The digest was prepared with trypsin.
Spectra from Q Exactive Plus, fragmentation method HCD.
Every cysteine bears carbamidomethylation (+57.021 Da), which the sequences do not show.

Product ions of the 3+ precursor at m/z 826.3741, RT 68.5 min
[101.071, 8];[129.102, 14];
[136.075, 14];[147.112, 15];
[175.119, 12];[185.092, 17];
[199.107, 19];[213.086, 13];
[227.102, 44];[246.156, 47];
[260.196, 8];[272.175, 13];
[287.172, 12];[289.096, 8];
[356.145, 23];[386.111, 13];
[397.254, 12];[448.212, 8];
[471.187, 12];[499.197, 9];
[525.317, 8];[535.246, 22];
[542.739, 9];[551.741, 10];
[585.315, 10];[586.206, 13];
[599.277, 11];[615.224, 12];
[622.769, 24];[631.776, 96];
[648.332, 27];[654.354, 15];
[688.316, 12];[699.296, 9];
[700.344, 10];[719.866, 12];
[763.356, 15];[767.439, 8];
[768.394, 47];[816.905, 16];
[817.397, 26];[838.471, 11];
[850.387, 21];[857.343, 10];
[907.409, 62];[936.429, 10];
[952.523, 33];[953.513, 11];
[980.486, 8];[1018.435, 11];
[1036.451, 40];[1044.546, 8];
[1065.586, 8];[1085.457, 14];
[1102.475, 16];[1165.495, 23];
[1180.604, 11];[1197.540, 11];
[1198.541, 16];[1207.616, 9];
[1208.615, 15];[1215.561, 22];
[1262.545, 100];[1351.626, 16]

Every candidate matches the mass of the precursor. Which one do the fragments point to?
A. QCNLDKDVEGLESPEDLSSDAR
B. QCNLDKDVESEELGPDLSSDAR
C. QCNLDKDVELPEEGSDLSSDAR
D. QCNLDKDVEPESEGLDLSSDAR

C
Ion matches (b and y): 10 for A, 10 for B, 17 for C and 10 for D.

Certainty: high
Marked peaks: 101.071 [a1]; 175.119 [y1]; 199.107 [int(PE-CO)]; 227.102 [int(PE)]; 246.156 [y2]; 289.096 [b2]; 356.145 [int(PEE)]; 386.111 [b3-NH3]; 448.212 [y4]; 499.197 [b4-NH3]; 535.246 [y5]; 542.739 [b9-H2O^2]; 551.741 [b9^2]; 599.277 [b10-H2O^2]; 615.224 [int(PEEGSD)]; 622.769 [y12-H2O^2]; 631.776 [y12^2]; 648.332 [y6]; 688.316 [y13^2]; 763.356 [y7]; 850.387 [y8]; 857.343 [b7-NH3]; 907.409 [y9]; 1018.435 [y10-H2O]; 1036.451 [y10]; 1085.457 [b9-NH3]; 1102.475 [b9]; 1165.495 [y11]; 1198.541 [b10-NH3]; 1215.561 [b10]; 1262.545 [y12]
Further peaks fit a co-eluting peptide: DPSGNDINALEQHIK, charge 2, m/z 825.91; its peaks: 147.112 [y1]; 213.086 [b2]; 260.196 [y2]; 397.254 [y3]; 525.317 [y4]; 586.206 [b6]; 654.354 [y5]; 699.296 [b7]; 767.439 [y6]; 838.471 [y7]; 952.523 [y8]